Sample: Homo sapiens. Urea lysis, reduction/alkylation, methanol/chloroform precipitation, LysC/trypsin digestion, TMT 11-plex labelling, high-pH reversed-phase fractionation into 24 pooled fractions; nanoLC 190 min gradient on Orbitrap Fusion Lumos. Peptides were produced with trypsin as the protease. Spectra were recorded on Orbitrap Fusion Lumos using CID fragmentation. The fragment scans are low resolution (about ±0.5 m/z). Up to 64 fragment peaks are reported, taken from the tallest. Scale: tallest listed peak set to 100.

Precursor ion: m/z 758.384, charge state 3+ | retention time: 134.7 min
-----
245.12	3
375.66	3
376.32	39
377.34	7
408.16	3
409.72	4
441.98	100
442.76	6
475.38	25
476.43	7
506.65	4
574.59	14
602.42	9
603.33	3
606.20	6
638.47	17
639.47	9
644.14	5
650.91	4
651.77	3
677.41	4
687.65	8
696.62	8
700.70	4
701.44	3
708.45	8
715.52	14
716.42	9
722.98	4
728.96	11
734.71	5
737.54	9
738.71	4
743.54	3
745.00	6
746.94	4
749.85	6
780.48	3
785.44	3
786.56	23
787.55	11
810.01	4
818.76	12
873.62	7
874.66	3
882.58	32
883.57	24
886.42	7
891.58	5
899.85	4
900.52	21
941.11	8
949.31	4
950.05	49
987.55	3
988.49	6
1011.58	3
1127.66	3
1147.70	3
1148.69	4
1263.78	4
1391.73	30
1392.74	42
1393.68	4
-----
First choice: (+229.16)-LC(+57.02)VLASNC(+57.02)DEPM(+15.99)YVK(+229.16)
Estimated confidence: secure, 99%
Alternative assignments: none found
Matched intensity: 54%
Cleavages seen: 12 of 14
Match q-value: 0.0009
Protein: Small ribosomal subunit protein eS12 (RPS12, P25398)
Protein's organism: Homo sapiens
Order not fixed by the main ion series: L1-V3
Fragment matches:
-----
245.12	3 <?>
375.66	3 <?>
376.32	39 <y(1)>
377.34	7 <y(1) iso1>
408.16	3 <?>
409.72	4 <?>
441.98	100 <y(5)(2+)>
442.76	6 <?>
475.38	25 <y(2)>
476.43	7 <y(2) iso1>
506.65	4 <?>
574.59	14 <b(8)(2+)>
602.42	9 <b(3)>
603.33	3 <b(3) iso1>
606.20	6 <?>
638.47	17 <y(3)>
639.47	9 <y(3) iso1>
644.14	5 <?>
650.91	4 <?>
651.77	3 <?>
677.41	4 <?>
687.65	8 <?>
696.62	8 <b(10)(2+)>
700.70	4 <?>
701.44	3 <?>
708.45	8 <?>
715.52	14 <b(4)>
716.42	9 <?>
722.98	4 <?>
728.96	11 <?>
734.71	5 <?>
737.54	9 <?>
738.71	4 <?>
743.54	3 <?>
745.00	6 <?>
746.94	4 <?>
749.85	6 <?>
780.48	3 <?>
785.44	3 <y(4)>
786.56	23 <b(5)>
787.55	11 <b(5) iso1>
810.01	4 <?>
818.76	12 <b(12)(2+)>
873.62	7 <b(6)>
874.66	3 <b(6) iso1>
882.58	32 <y(5)>
883.57	24 <?>
886.42	7 <?>
891.58	5 <?>
899.85	4 <?>
900.52	21 <?>
941.11	8 <?>
949.31	4 <?>
950.05	49 <?>
987.55	3 <b(7)>
988.49	6 <?>
1011.58	3 <y(6)>
1127.66	3 <?>
1147.70	3 <b(8)>
1148.69	4 <?>
1263.78	4 <?>
1391.73	30 <b(10)>
1392.74	42 <?>
1393.68	4 <?>
-----